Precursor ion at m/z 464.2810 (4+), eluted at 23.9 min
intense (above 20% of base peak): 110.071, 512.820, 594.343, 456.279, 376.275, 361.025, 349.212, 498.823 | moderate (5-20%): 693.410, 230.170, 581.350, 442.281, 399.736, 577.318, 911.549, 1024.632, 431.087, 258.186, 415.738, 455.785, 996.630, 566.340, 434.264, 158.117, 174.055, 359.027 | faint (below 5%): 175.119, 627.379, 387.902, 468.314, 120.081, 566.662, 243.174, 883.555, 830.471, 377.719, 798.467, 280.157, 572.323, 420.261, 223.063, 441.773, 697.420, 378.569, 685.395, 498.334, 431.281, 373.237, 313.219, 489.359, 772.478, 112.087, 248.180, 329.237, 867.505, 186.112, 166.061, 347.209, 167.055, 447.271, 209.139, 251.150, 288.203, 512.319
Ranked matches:
1) (+229.16)-VRPDTIIHVW(+31.99)K(+229.16) (90%)
Calculated mass: 1853.0929 Da
Matched intensity: 68%
Cleavages seen: 9 of 10
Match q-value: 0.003
Neutral mass: 1853.095 Da
Residues the ladder does not order: P3-D4
Ions assigned: 110.071 immonium H, 112.087 immonium R-NH3, 230.170 tag ion, 243.174 b2^2, 251.150 int(IH), 329.237 b1, 347.209 y3^2, 349.212 b4^2, 376.275 y1, 387.902 b8^3, 399.736 b5^2, 415.738 y4^2, 447.271 b6-H2O^2, 456.279 b6^2, 468.314 b2-NH3, 512.820 b7^2, 577.318 y2-NH3, 581.350 b8^2, 594.343 y2, 693.410 y3, 697.420 b4, 798.467 b5, 830.471 y4, 883.555 a6, 911.549 b6, 1024.632 b7

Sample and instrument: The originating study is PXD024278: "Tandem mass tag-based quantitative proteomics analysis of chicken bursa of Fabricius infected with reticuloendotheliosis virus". In terms of species, the sample is from Gallus gallus. Sample conditions: strain: specific-pathogen-free chicken; material: bursa of Fabricius; fraction: 8. The peptides come from proteins digested with trypsin. The fragmentation method was HCD, and the measurements were made on Q Exactive Plus.